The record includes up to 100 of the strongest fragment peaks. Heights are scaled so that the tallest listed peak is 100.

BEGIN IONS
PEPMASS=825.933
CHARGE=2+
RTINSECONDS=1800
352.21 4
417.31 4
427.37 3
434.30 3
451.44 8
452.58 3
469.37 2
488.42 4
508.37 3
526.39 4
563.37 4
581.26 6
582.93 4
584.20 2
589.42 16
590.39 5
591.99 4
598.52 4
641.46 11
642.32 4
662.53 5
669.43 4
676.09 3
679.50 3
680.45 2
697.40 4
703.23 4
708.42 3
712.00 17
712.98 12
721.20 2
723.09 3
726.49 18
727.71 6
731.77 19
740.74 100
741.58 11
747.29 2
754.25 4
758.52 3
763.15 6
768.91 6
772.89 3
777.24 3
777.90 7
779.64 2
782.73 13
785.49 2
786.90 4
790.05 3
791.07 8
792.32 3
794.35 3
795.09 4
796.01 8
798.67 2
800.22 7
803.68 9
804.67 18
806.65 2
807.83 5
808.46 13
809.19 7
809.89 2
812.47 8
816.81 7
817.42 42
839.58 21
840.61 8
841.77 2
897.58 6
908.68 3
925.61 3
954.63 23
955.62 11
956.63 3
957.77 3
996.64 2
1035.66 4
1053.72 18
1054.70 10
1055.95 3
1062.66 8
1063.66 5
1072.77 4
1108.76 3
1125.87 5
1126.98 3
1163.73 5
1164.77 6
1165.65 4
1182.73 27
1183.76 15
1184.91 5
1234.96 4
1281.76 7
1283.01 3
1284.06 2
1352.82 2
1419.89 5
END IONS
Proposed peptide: GNPTVEVDLHTAK[Carbamidomethyl]GR
Match confidence: 75%
Peaks accounted for: b4-18 (352.21); y3 (417.31); b5-18 (451.44); b5-18+i (452.58); b5 (469.37); y4 (488.42); b6-17 (581.26); y5 (589.42); y5+i (590.39); b6 (598.52); y11(2+) (641.46); a7 (669.43); b7-18 (679.50); b7 (697.40); y6 (726.49); y13(2+) (740.74); b8 (812.47); precursor-18(2+) (817.42); y7 (839.58); y7+i (840.61); a9 (897.58); b9 (925.61); y8 (954.63); y8+i (955.62); y9-18 (1035.66); y9 (1053.72); y9+i (1054.70); b10 (1062.66); b10+i (1063.66); b11 (1163.73); y10-18 (1164.77); y10 (1182.73); y10+i (1183.76); y11 (1281.76); b13 (1419.89)

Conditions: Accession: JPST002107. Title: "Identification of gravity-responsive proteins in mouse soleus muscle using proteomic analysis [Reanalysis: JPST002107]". The sample originates from Mus musculus. Enzyme used for proteolysis: trypsin. Recorded with CID fragmentation (instrument: LTQ Orbitrap Elite). Expect fragment mass errors of up to 0.5 m/z.